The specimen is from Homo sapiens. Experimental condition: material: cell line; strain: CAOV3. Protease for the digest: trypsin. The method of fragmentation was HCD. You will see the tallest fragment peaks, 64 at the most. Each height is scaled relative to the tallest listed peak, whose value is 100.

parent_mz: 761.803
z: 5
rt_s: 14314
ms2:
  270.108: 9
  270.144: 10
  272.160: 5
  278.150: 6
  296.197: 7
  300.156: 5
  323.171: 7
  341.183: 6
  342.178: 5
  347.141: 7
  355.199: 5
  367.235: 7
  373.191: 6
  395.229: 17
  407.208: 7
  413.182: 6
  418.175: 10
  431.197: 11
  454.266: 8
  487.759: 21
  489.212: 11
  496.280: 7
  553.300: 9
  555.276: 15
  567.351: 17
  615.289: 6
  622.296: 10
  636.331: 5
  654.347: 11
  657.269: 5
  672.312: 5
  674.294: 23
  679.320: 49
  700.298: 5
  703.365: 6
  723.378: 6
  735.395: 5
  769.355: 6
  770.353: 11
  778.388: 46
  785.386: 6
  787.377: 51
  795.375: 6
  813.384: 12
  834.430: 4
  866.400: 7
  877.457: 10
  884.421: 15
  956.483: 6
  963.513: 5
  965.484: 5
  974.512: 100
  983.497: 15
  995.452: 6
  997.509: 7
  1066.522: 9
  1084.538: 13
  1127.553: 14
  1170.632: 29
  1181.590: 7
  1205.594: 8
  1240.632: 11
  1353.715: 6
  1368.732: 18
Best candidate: AM(ox)QAAGQIPATALLPTMTPDGLAVTPTPVPVVGSQMTR (firm, 99%)
Modifications: oxidation on M2
Elemental formula: C165H278N44O52S3
Protein: Splicing factor U2AF 65 kDa subunit (U2AF2, P26368)
Position in protein: 109-146
Protein's organism: Homo sapiens
Neutral mass: 3803.979 Da
Stretches of unproven order: A1-Q3, G6-Q7, A10-A12, P15-V24, P26-T27, P28-V29, S34-Q35, M36-R38
Peak labels: 270.108 internal-PDG, 270.144 internal-PAT, 272.160 internal-AVT, 296.197 internal-VPV, 300.156 internal-TPT, 341.183 internal-PATA, 347.141 b3+, 395.229 internal-PTPV, 407.208 y3+, 418.175 b4+, 431.197 internal-PTMT, 454.266 internal-PATAL, 487.759 y9++, 489.212 b5+, 553.300 internal-PDGLAV, 567.351 internal-PATALL, 622.296 y5+, 657.269 b7-NH3+, 674.294 b7+, 679.320 y6+, 723.378 b8-CH4SO+, 735.395 y14++, 770.353 b8-NH3+, 778.388 y7+, 787.377 b8+, 877.457 y8+, 884.421 b9+, 974.512 y9+, 1127.553 b12+, 1170.632 y11+, 1240.632 b13+, 1353.715 b14+, 1368.732 y13+